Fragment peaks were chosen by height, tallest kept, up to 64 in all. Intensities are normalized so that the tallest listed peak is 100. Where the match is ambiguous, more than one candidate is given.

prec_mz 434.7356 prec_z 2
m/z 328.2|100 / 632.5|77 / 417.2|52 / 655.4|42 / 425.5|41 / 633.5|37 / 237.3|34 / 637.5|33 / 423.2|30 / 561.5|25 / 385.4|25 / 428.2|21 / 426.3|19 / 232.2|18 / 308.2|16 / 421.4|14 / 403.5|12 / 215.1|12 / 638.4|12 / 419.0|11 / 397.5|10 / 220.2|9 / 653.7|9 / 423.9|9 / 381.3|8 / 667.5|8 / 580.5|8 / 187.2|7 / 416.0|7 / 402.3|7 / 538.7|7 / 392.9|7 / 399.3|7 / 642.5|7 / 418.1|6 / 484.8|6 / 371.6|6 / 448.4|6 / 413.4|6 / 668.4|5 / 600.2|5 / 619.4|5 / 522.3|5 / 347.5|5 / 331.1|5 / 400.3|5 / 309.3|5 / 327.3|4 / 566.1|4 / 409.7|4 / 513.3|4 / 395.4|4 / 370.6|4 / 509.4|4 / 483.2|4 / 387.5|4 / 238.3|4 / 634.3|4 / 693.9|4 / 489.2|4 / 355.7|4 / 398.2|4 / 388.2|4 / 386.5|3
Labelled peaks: 232.2 = y2 +GR, 448.4 = y4 +TD, 561.5 = y5 +L, 632.5 = y6 +A, 385.4 = y7 2+ +H, 237.3 = b2 +VH, 308.2 = b3 +A, 421.4 = b4 +L, 637.5 = b6 +TD, 220.2 = b2-NH3, 403.5 = b4-H2O, 619.4 = b6-H2O, 425.5 = prec-H2O 2+, 633.5 = y6 13C, 638.4 = b6 13C
Top hit: VHALTDGR 0.99
Calculated mass: 867.4563 Da | Explained intensity: 42% | Neutral mass: 867.457 Da

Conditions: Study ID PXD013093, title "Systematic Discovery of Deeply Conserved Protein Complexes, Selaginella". Sample origin: Selaginella moellendorffii. Experimental condition: run type: fraction series; material: green tissue; extract: native protein extract, size exclusion chromatography; fraction: SEC fraction 23. The protease here was trypsin. Mass spectrometer: Orbitrap Fusion Lumos. Fragments were measured at unit resolution, so match them within 0.5 m/z.